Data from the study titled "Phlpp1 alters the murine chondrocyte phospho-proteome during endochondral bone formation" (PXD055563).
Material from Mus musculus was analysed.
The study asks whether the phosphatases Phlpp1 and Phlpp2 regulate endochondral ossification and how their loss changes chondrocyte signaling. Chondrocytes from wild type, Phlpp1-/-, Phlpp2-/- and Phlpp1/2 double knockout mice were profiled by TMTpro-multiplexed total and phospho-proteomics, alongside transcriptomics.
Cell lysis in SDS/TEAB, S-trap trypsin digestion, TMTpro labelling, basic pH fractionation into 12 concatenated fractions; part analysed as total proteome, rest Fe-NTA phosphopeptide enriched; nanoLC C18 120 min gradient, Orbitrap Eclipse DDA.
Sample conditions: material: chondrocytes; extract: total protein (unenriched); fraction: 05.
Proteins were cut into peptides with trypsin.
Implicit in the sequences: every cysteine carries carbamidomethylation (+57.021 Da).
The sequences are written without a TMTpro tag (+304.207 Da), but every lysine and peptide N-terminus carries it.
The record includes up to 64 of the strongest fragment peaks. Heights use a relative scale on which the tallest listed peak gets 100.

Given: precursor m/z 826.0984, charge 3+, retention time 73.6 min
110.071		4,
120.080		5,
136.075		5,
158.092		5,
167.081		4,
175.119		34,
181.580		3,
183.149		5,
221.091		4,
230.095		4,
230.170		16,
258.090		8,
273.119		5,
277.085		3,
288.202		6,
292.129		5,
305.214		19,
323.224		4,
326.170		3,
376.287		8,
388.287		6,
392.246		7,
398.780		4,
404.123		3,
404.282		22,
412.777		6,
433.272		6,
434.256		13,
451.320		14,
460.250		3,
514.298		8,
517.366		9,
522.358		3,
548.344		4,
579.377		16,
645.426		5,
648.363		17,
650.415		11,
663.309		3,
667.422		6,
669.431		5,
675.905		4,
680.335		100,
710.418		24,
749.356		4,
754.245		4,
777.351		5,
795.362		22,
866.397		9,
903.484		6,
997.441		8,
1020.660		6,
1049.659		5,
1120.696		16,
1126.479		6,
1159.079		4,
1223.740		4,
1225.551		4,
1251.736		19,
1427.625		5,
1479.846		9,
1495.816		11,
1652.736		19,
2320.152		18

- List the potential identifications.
  1. SKPGAAMVEMADGYAVDR, near certain

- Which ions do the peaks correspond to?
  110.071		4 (?),
120.080		5 (?),
136.075		5 (imm Y),
158.092		5 (y1-NH3),
167.081		4 (?),
175.119		34 (y1),
181.580		3 (?),
183.149		5 (?),
221.091		4 (int. GY),
230.095		4 (?),
230.170		16 (?),
258.090		8 (?),
273.119		5 (y2-NH3),
277.085		3 (?),
288.202		6 (?),
292.129		5 (int. GYA),
305.214		19 (tag ion),
323.224		4 (?),
326.170		3 (?),
376.287		8 (?),
388.287		6 (?),
392.246		7 (b1),
398.780		4 (?),
404.123		3 (?),
404.282		22 (?),
412.777		6 (b2++),
433.272		6 (?),
434.256		13 (?),
451.320		14 (?),
460.250		3 (y4),
514.298		8 (?),
517.366		9 (?),
522.358		3 (?),
548.344		4 (?),
579.377		16 (?),
645.426		5 (?),
648.363		17 (?),
650.415		11 (?),
663.309		3 (y6-NH3),
667.422		6 (?),
669.431		5 (?),
675.905		4 (b8++),
680.335		100 (y6),
710.418		24 (?),
749.356		4 (?),
754.245		4 (?),
777.351		5 (y7-H2O),
795.362		22 (y7),
866.397		9 (y8),
903.484		6 (?),
997.441		8 (y9),
1020.660		6 (?),
1049.659		5 (b5),
1120.696		16 (b6),
1126.479		6 (y10),
1159.079		4 (?),
1223.740		4 (a7),
1225.551		4 (y11),
1251.736		19 (b7),
1427.625		5 (y13),
1479.846		9 (b9),
1495.816		11 (?),
1652.736		19 (y16),
2320.152		18 (?)